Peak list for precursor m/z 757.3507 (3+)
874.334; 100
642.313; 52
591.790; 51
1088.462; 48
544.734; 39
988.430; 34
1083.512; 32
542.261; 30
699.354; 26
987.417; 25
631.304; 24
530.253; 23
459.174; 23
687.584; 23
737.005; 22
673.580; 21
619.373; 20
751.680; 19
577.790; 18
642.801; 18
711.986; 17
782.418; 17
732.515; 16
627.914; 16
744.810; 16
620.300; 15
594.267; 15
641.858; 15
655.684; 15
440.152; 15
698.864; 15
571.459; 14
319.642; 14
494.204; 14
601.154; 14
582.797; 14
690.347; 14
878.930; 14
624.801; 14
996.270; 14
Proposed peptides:
#1 RPDVSVQGDEVTLY(+79.97)TPEER (90%)
Mods: phosphorylation on Y14
Precursor error: +1.7 ppm
From protein: Exosome complex component RRP45 (EXOSC9, Q06265)
Species: Homo sapiens
Order not fixed by the main ion series: R1-Q7, G8-E10, P16-R19
Annotation:
874.334; 100 (y6)
642.313; 52 (b12++)
591.790; 51 (b11++)
1088.462; 48 (y8)
544.734; 39 (y8++)
988.430; 34 (?)
1083.512; 32 (b10)
542.261; 30 (b10++)
699.354; 26 (?)
987.417; 25 (y7)
631.304; 24 (y5)
530.253; 23 (y4)
459.174; 23 (?)
687.584; 23 (?)
737.005; 22 (?)
673.580; 21 (?)
619.373; 20 (?)
751.680; 19 (precursor-NH3+++)
577.790; 18 (?)
642.801; 18 (?)
711.986; 17 (?)
782.418; 17 (b7)
732.515; 16 (?)
627.914; 16 (?)
744.810; 16 (y12++)
620.300; 15 (?)
594.267; 15 (y9++)
641.858; 15 (?)
655.684; 15 (?)
440.152; 15 (?)
698.864; 15 (b13++)
571.459; 14 (?)
319.642; 14 (?)
494.204; 14 (y7++)
601.154; 14 (?)
582.797; 14 (b11-H2O++)
690.347; 14 (b13-NH3++)
878.930; 14 (?)
624.801; 14 (?)
996.270; 14 (?)

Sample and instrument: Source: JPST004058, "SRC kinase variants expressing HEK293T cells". This one is from Homo sapiens. Recorded for this sample: strain: HEK293T; material: cell lysate; extract: TiO2 phosphopeptide enrichment. Protease: trypsin.